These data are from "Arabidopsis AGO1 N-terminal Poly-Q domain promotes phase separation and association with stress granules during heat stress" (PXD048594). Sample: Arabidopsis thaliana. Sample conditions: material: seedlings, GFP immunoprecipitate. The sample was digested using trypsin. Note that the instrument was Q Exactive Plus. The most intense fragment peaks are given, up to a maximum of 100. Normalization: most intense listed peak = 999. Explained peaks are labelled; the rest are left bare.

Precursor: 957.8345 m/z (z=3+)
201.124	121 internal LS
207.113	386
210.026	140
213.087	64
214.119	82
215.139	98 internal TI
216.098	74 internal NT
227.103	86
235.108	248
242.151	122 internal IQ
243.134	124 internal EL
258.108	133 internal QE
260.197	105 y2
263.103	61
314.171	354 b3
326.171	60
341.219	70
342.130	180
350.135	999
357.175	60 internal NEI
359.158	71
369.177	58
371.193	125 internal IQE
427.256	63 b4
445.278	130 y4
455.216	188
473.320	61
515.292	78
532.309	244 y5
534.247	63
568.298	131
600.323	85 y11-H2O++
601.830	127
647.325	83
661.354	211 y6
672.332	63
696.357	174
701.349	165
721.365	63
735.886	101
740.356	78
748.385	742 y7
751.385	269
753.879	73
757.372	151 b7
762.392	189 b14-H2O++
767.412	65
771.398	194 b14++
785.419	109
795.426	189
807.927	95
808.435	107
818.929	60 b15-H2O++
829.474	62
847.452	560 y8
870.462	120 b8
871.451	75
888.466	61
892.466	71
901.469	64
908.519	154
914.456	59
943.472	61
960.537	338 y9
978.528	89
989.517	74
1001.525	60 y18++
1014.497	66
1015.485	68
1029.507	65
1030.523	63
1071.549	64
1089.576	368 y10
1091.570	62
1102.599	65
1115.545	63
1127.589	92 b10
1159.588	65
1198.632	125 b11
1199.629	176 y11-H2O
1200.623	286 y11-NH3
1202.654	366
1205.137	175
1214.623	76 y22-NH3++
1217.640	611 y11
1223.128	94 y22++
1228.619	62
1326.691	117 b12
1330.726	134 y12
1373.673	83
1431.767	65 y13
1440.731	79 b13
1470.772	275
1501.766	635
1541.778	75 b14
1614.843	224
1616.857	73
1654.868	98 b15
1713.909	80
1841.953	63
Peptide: IAELSNEIKEAQNTIQELVSESGQLK, probability 0.98
Modified residues: none
Chemical formula: C122H207N33O46
Calculated mass: 2870.4873 Da
Backbone bonds with an ion: 18 of 25
Order not fixed by the main ion series: I1-E3, S5-E7, K9-E10, G23-Q24, L25-K26